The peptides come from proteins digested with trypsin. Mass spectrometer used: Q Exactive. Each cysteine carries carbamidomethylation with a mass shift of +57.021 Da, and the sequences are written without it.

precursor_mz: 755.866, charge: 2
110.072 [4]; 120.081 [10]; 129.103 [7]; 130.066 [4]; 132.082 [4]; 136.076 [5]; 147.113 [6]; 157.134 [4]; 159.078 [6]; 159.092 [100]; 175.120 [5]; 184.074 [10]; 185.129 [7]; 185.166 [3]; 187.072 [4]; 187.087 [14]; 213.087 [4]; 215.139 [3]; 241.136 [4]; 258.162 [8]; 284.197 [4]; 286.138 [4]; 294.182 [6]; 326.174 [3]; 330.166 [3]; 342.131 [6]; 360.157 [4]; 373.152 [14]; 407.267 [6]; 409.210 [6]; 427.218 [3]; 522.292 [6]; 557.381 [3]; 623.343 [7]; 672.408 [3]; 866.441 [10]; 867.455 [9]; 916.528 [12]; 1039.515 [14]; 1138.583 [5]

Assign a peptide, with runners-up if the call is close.
DAWVGDLMTDLFK
Reliability: almost certain
Could also be: n/a

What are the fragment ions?
| m/z | ion |
|---|---|
| 147.113 | y1 |
| 294.182 | y2 |
| 407.267 | y3 |
| 522.292 | y4 |
| 623.343 | y5 |
| 1039.515 | y9 |
| 1138.583 | y10 |
| 187.072 | b2 |
| 373.152 | b3 |
| 129.103 | y1-H2O |
| 159.078 | a2 |
| 286.138 | int(GDL) |
| 330.166 | int(TDL) |
| 360.157 | int(DLM) |
| 120.081 | imm. F |
| 159.092 | imm. W |

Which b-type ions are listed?
b2 and b3.

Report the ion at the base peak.
m/z 159.092 is due to imm. W, that is, the immonium ion of tryptophan.

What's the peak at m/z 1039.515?
m/z: 1039.515 | Ion: y9 | Description: the last 9 residues (GDLMTDLFK), charge 1+

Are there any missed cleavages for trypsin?
There are none.